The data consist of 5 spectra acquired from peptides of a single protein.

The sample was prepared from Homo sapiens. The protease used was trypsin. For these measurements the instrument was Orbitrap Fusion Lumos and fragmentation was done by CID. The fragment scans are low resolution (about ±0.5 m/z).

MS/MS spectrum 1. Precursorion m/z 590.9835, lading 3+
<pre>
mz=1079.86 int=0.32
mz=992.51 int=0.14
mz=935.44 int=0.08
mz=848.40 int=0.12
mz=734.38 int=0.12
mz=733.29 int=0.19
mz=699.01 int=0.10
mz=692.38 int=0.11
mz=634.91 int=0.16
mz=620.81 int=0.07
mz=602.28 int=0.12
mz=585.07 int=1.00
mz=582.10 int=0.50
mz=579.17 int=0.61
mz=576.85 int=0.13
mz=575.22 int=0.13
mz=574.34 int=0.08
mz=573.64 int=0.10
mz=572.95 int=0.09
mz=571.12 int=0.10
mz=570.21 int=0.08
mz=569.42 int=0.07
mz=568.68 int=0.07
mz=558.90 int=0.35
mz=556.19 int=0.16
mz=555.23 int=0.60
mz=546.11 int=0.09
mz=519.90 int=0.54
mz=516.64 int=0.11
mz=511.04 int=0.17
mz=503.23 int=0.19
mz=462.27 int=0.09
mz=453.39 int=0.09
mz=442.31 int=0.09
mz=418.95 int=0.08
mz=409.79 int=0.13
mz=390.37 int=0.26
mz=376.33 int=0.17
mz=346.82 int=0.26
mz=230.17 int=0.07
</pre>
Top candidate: [TMT6plex]-VILHSGSDMVQAER (prob. 0.99)
Peaks accounted for:
- y4, 503.23
- y5, 602.28
- y6, 733.29
- y7, 848.40
- y8, 935.44
- y9, 992.51
- b2, 442.31
- b3, 555.23
- b4, 692.38
- b4 2+, 346.82
- b5 2+, 390.37
- b6 2+, 418.95
- b7 2+, 462.27
- b8 2+, 519.90
- b10 2+, 634.91
- b11 2+, 699.01
- b7-H2O 2+, 453.39
- b8-H2O 2+, 511.04
- b3 M+1, 556.19

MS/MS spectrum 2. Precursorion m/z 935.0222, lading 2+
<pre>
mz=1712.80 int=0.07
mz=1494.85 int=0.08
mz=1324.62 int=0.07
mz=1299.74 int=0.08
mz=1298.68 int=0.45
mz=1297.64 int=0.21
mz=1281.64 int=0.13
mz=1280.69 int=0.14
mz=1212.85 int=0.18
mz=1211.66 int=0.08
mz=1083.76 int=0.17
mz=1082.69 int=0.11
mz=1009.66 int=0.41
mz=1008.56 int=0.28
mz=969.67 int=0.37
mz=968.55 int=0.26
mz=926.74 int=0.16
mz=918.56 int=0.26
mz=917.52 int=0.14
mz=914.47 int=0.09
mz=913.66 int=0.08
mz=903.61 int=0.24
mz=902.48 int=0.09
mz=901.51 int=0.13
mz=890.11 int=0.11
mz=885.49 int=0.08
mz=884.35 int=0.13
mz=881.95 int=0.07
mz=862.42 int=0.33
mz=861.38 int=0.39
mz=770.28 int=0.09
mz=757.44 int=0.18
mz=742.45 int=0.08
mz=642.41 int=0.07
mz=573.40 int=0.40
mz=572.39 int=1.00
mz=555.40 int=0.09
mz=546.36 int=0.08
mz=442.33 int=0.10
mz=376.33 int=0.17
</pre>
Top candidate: TVMVNIENPEGIPVK[TMT6plex] (prob. 0.99)
Peaks accounted for:
- y1, 376.33
- y3, 572.39
- y5, 742.45
- y7, 968.55
- y8, 1082.69
- y9, 1211.66
- y10, 1324.62
- b8, 901.51
- b12, 1297.64
- y3-NH3, 555.40
- b12-NH3, 1280.69
- b8-NH3 or y14 2+, 884.35
- y3 M+1, 573.40
- b8 M+1, 902.48
- b12-NH3 M+1, 1281.64

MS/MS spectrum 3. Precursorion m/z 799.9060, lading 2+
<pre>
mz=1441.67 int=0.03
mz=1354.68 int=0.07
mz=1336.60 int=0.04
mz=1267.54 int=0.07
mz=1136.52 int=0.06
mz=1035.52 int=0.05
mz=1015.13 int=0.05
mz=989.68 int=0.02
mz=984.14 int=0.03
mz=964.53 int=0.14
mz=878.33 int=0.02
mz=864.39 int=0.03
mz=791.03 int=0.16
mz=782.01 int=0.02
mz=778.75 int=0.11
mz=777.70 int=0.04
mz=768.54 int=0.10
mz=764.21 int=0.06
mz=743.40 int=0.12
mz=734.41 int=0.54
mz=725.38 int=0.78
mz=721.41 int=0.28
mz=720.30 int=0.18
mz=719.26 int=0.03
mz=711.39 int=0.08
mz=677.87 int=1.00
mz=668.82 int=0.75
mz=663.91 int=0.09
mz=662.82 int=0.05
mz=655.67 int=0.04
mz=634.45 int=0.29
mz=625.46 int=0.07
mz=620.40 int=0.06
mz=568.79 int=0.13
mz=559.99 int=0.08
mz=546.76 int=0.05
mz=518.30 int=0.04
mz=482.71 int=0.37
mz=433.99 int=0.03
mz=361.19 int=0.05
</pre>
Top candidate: [TMT6plex]-YRGDQDATMSIL (prob. 0.99)
Peaks accounted for:
- y8, 878.33
- b4, 721.41
- b6, 964.53
- b6 2+, 482.71
- b7, 1035.52
- b7 2+, 518.30
- b8, 1136.52
- b8 2+, 568.79
- b9, 1267.54
- b9 2+, 634.45
- b10, 1354.68
- b10 2+, 677.87
- b11 2+, 734.41
- b8-H2O 2+, 559.99
- b10-H2O, 1336.60
- b10-H2O 2+, 668.82
- b11-H2O 2+, 725.38
- p-H2O 2+, 791.03

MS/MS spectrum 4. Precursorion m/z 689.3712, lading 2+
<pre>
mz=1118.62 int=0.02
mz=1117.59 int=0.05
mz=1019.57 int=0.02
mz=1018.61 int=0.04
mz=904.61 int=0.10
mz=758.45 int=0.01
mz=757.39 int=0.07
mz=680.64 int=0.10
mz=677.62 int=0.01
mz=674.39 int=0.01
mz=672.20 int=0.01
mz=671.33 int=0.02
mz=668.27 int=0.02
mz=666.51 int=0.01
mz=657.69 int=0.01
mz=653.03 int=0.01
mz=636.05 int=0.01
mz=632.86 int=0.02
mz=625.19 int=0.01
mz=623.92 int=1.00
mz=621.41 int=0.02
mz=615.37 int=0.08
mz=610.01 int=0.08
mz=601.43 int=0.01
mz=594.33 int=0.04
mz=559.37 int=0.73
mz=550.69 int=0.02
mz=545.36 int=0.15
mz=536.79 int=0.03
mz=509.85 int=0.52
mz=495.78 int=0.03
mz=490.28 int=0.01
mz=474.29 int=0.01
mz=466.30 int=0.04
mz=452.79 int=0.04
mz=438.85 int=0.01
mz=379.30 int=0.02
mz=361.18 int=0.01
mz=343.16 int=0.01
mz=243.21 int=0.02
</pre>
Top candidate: [TMT6plex]-VHQYFNVEL (prob. 0.99)
Peaks accounted for:
- b2, 466.30
- b3, 594.33
- b4, 757.39
- b4 2+, 379.30
- b5, 904.61
- b5 2+, 452.79
- b6, 1018.61
- b6 2+, 509.85
- b7, 1117.59
- b7 2+, 559.37
- b8 2+, 623.92
- y2-H2O, 243.21
- p-H2O 2+, 680.64
- b4 M+1, 758.45
- b6 M+1, 1019.57
- b7 M+1, 1118.62

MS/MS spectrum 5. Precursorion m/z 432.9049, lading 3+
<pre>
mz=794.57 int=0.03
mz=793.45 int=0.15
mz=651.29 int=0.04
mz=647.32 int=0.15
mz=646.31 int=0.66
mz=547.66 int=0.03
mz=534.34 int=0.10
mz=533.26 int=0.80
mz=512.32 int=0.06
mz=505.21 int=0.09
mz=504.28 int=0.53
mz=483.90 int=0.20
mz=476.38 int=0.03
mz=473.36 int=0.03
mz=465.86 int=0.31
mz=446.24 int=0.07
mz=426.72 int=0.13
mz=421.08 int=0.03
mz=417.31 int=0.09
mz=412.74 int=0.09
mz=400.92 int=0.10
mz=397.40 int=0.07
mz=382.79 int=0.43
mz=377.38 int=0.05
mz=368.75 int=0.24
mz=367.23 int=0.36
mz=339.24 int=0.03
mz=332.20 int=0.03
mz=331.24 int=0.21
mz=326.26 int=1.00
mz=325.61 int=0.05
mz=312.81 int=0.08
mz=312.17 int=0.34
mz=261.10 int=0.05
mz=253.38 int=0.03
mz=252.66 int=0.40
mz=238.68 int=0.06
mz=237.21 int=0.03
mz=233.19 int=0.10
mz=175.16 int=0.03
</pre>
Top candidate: [TMT6plex]-HHFISDGVR (prob. 0.99)
Peaks accounted for:
- y1, 175.16
- y3, 331.24
- y4, 446.24
- y5, 533.26
- y6, 646.31
- y7, 793.45
- y7 2+, 397.40
- y8 2+, 465.86
- b1, 367.23
- b2, 504.28
- b2 2+, 252.66
- b3, 651.29
- b3 2+, 326.26
- b4 2+, 382.79
- b5 2+, 426.72
- b6 2+, 483.90
- b7 2+, 512.32
- b5-H2O 2+, 417.31
- a1, 339.24
- a2, 476.38
- b2 M+1, 505.21
- y5 M+1, 534.34
- y6 M+1, 647.32
- y7 M+1, 794.57

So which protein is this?
Complement C3 (C3, P01024).